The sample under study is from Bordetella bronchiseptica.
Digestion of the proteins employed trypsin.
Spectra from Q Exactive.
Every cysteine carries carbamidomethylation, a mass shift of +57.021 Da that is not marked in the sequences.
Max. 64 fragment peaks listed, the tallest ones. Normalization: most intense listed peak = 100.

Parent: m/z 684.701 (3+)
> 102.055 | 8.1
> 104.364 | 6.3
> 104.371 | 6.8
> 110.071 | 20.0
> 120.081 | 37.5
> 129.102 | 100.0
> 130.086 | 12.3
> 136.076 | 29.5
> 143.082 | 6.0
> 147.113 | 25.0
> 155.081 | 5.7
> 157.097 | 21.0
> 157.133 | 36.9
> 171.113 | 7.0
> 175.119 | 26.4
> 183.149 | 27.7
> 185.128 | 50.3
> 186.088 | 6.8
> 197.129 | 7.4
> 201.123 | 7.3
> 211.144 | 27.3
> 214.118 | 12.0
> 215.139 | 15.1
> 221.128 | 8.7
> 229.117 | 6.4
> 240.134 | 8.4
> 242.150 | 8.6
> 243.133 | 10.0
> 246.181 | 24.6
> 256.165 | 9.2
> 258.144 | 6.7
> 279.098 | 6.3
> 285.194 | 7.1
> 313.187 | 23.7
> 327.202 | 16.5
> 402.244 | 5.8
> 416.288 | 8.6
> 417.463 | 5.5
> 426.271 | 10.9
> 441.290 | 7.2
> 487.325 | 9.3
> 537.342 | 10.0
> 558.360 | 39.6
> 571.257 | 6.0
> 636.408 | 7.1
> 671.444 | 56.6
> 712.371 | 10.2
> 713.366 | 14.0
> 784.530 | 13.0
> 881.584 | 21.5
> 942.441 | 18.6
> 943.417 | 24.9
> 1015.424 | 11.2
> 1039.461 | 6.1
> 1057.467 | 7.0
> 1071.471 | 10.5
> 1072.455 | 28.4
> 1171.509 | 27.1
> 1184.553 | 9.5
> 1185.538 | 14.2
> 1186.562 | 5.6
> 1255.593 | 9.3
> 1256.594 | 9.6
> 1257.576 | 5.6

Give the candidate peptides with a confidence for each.
GVTFNAHGGDTNPLIAAAVVK
Assignment confidence: 99%
Close rivals: nothing close

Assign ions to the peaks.
110.071  imm. H
120.081  imm. F
129.102  a2+
130.086  y1-NH3+
143.082  int. AA
147.113  y1+
157.097  b2+
157.133  int. IA-CO
171.113  int. AV
183.149  int. PL-CO
185.128  int. IA
186.088  int. NA
201.123  int. VT
211.144  int. PL
214.118  int. AAA
240.134  b3-H2O+
242.150  int. AAV
246.181  y2+
256.165  int. IAA
258.144  b3+
313.187  int. AAAV
327.202  int. IAAA
416.288  y4+
441.290  y9++
487.325  y5+
537.342  int. PLIAAA
558.360  y6+
671.444  y7+
784.530  y8+
881.584  y9+
1039.461  b11-H2O+
1057.467  b11+
1171.509  b12+